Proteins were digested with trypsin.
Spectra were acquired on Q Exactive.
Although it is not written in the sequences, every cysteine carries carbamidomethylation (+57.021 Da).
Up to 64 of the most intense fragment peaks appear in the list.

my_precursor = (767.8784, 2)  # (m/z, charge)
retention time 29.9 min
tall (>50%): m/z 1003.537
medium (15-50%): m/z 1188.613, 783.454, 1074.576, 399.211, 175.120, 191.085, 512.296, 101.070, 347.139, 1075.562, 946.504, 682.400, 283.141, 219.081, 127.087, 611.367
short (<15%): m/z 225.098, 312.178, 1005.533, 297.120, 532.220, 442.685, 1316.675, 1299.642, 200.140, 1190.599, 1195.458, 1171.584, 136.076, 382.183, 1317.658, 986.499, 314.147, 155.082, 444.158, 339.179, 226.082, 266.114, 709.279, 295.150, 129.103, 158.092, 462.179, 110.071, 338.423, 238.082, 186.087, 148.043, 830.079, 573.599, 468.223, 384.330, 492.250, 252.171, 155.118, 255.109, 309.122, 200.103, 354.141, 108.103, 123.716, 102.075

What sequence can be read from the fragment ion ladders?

Precursor m/z 767.8784, charge 2+, neutral mass 1533.742 Da.

y series, C-terminal residue first, counted from water plus a proton (19.018):
y1 175.120: +156.102 = R
y2 312.178: +137.058 = H
y3 399.211: +87.033 = S
y4 512.296: +113.085 = L/I
y5 611.367: +99.071 = V
y6 682.400: +71.033 = A
y7 783.454: +101.054 = T
y8 946.504: +163.050 = Y
y9 1003.537: +57.033 = G
y10 1074.576: +71.039 = A
y11 1188.613: +114.037 = N
y12 1316.675: +128.062 = Q
Final y -> MH+: 218.07 = a gap that could be A + M(+15.99), or M + S

We read the b series from the N-terminus, starting from a proton (1.007):
b2 219.081: +218.074 = a gap that could be A + M(+15.99), or M + S
b3 347.139: +128.058 = Q
b5 532.220: +185.081 = a gap that could be A + N, or G + Q

The steps fix <218.074>QNAGYTAVLSHR, where a mass stands for residues that they leave open. Read L as L or I.

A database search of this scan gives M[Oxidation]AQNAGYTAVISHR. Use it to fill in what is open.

M[Oxidation]A accounts for the 218.074 gap (calc. 218.073).
The peptide's calculated mass is 1533.736 Da.

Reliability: confident, 99%
Labelled peaks:
m/z 1003.537: y9+
m/z 1188.613: y11+
m/z 783.454: y7+
m/z 1074.576: y10+
m/z 399.211: y3+
m/z 175.120: y1+
m/z 191.085: a2+
m/z 512.296: y4+
m/z 101.070: imm(Q)
m/z 347.139: b3+
m/z 946.504: y8+
m/z 682.400: y6+
m/z 283.141: b3-CH4SO+
m/z 219.081: b2+
m/z 611.367: y5+
m/z 225.098: int SH
m/z 312.178: y2+
m/z 532.220: b5+
m/z 1316.675: y12+
m/z 1299.642: y12-NH3+
m/z 1171.584: y11-NH3+
m/z 136.076: imm(Y)
m/z 382.183: y3-NH3+
m/z 986.499: y9-NH3+
m/z 314.147: int AQN
m/z 155.082: b2-CH4SO+
m/z 444.158: b4-NH3+
m/z 295.150: y2-NH3+
m/z 158.092: y1-NH3+
m/z 110.071: imm(H)
m/z 186.087: int NA
m/z 468.223: b5-CH4SO+
m/z 200.103: int AQ